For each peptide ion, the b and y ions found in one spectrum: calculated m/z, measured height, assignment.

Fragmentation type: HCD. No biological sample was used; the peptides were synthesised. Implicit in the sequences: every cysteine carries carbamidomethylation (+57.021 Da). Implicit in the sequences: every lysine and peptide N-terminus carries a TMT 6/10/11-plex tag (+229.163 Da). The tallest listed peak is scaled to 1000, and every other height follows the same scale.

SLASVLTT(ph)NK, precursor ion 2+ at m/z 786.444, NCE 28
<pre>
317.202:230 "b1"
376.276:590 "y1"
430.286:340 "b2"
490.319:1000 "y2"
501.323:450 "b3"
588.355:260 "b4"
671.333:70 "y3"
687.424:460 "b5"
772.380:120 "y4"
800.508:480 "b6"
885.464:200 "y5"
901.556:240 "b7"
1071.565:150 "y7"
</pre>

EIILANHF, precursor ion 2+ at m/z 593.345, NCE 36
<pre>
166.086:20 "y1"
303.145:390 "y2"
359.213:320 "b1"
417.188:60 "y3"
472.297:660 "b2"
488.225:20 "y4"
510.806:80 "b7^2"
585.381:1000 "b3"
601.309:20 "y5"
698.465:850 "b4"
769.502:770 "b5"
883.545:540 "b6"
</pre>

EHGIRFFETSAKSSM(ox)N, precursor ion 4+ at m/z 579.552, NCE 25
<pre>
133.061:233 "y1"
280.096:233 "y2"
367.128:89 "y3"
415.891:33 "b8^3"
441.731:56 "y6^2"
454.160:122 "y4"
496.272:33 "b2"
558.811:78 "b7^2"
621.349:1000 "b12^3"
623.333:189 "b8^2"
650.360:433 "b13^3"
673.856:100 "b9^2"
679.370:389 "b14^3"
717.372:133 "b10^2"
728.382:300 "b15^3"
752.891:67 "b11^2"
811.418:56 "y5"
</pre>

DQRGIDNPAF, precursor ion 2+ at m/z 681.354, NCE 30
<pre>
166.086:20 "y1"
237.123:10 "y2"
334.176:120 "y3"
345.197:260 "b1"
400.235:20 "b5^2"
448.219:50 "y4"
457.748:1000 "b6^2"
514.770:310 "b7^2"
563.296:270 "b8^2"
598.815:430 "b9^2"
629.357:20 "b3"
914.489:60 "b6"
1017.511:70 "y9"
1028.532:40 "b7"
</pre>